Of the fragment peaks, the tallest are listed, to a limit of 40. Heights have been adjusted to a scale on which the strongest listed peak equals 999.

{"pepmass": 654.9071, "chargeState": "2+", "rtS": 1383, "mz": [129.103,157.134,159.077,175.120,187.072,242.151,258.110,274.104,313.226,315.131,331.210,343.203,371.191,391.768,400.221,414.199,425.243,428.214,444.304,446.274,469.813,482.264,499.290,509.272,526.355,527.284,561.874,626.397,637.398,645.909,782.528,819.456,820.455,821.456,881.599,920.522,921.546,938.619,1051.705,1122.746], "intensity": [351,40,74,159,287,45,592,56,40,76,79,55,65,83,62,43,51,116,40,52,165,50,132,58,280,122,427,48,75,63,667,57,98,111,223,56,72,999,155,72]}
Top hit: GEALGVKPIIGVR, 99%
Modified residues: none | Calculated monoisotopic mass: 1307.7925 Da | Error: +5.4 ppm | Share of listed intensity explained: 78% | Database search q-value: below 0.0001 | Order not shown by the fragments: K7-I10, G11-V12
Matched peaks:
159.077,a(2)
175.120,y(1)
187.072,b(2)
242.151,int. ALG
258.110,b(3)
331.210,y(3)
371.191,b(4)
391.768,y(7)²⁺
400.221,a(5)
428.214,b(5)
469.813,y(9)²⁺
499.290,a(6)
509.272,b(6)-H2O
526.355,y(10)²⁺
527.284,b(6)
561.874,y(11)²⁺
626.397,y(12)²⁺
782.528,y(7)
881.599,y(8)
938.619,y(9)
1051.705,y(10)
1122.746,y(11)

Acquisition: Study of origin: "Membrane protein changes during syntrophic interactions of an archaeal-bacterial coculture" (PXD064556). The study's record names Nitratidesulfovibrio vulgaris str. Hildenborough and Methanococcus maripaludis S2. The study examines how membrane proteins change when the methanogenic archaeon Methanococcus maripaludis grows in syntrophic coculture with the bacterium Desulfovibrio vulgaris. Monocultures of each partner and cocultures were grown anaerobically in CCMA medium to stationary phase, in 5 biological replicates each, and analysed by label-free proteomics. Conditions of this sample: material: whole cells; medium: CCMA medium, anaerobic, 37 °C; time: stationary phase. Digestion of the proteins employed trypsin. Which instrument and fragmentation? Orbitrap Exploris 480 and HCD.